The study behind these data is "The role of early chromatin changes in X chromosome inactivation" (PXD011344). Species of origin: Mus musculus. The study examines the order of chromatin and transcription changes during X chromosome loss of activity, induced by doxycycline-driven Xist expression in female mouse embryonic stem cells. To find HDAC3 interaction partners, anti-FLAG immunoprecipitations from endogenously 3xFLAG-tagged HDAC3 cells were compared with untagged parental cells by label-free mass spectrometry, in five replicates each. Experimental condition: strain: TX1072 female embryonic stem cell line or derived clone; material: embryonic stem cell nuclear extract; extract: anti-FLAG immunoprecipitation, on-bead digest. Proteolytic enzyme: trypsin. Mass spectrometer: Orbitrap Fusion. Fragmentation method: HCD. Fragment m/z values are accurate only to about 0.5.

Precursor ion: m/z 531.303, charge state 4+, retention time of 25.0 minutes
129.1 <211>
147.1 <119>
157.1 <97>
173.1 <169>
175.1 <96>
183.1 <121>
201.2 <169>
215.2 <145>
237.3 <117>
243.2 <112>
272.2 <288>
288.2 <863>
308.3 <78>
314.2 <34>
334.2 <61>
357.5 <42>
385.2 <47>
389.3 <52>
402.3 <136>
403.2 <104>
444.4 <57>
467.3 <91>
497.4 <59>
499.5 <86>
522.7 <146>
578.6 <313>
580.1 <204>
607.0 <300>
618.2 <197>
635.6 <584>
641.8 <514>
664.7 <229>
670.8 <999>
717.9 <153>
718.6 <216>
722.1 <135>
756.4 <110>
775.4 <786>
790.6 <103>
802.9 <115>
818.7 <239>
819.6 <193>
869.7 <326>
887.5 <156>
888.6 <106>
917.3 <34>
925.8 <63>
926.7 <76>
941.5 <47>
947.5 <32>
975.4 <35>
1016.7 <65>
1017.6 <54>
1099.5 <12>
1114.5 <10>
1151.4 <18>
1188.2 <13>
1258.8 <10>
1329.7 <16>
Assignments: 147.1 is y1+ +K, 389.3 is y3+ +LE, 887.5 is y8+, 444.4 is y8++, 1016.7 is y9+ +E, 1258.8 is y11+ +NK, 1329.7 is y12+ +A, 722.1 is y13++ +L, 790.6 is y14++ +H, 869.7 is y16++ +TG, 580.1 is y16+++, 641.8 is y18+++ +AL, 670.8 is y19+++ +S, 201.2 is b2+ +IS, 272.2 is b3+ +A, 385.2 is b4+ +L, 718.6 is b14++, 578.6 is b17+++ +VAK, 129.1 is y1-H2O+, 499.5 is y4-H2O+, 635.6 is y18-H2O+++, 183.1 is b2-H2O+, 775.4 is b8-H2O+, 173.1 is a2+, 618.2 is b12++ or y17+++, 888.6 is y8+ isotope
Best candidate: ISALTGHLANKEAEVAKLEK (prob. 99%)
Modified residues: none
Molecular formula: C93H160N26O30
Matched intensity: 61%
Backbone bonds with an ion: 13 of 19
Source protein: Ankycorbin (Rai14, Q9EP71)
Measured neutral mass: 2121.183 Da
Residues the ladder does not order: T5-G6, N10-K11, A13-E14, V15-K17, L18-E19